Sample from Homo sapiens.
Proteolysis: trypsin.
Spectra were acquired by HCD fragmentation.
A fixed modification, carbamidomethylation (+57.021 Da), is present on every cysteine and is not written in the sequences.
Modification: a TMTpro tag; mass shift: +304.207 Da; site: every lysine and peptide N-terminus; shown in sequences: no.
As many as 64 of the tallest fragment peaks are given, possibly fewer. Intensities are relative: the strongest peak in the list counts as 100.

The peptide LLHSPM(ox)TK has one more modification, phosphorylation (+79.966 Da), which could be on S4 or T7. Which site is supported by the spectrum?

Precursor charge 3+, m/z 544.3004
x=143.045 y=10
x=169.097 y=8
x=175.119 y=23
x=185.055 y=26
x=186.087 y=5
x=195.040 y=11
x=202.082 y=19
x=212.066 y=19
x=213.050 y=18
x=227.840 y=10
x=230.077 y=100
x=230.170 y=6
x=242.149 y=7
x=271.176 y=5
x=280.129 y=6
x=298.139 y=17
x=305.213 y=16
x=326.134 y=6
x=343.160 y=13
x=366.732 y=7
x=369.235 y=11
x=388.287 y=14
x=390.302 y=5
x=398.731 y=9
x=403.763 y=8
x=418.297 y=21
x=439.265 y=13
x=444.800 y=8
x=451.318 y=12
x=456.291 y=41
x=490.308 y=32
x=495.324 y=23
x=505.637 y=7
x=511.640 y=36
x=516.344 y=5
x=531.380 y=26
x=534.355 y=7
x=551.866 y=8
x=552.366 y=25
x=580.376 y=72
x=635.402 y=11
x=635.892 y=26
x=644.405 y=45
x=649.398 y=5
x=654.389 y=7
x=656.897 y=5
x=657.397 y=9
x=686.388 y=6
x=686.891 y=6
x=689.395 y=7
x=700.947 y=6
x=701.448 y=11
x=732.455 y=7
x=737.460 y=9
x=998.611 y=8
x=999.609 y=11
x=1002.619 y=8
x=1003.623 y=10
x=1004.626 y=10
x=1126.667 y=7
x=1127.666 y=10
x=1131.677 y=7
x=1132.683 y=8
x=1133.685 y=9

On the basis of y4^2 at 398.731 and y2 at 552.366, the site that fits is S4, not T7. The modification is placed on S4, which gives LLHS(ph)PM(ox)TK.

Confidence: very strong
Ion assignments:
305.213,cleaved tag
366.732,y4-CH4SO^2
369.235,b4-H3PO4^2
390.302,a1
398.731,y4^2
418.297,b1
451.318,y1
511.640,precursor-H3PO4^3
531.380,b2
534.355,y2-H2O
552.366,y2
635.402,y3-CH4SO
732.455,y4-CH4SO
737.460,b4-H3PO4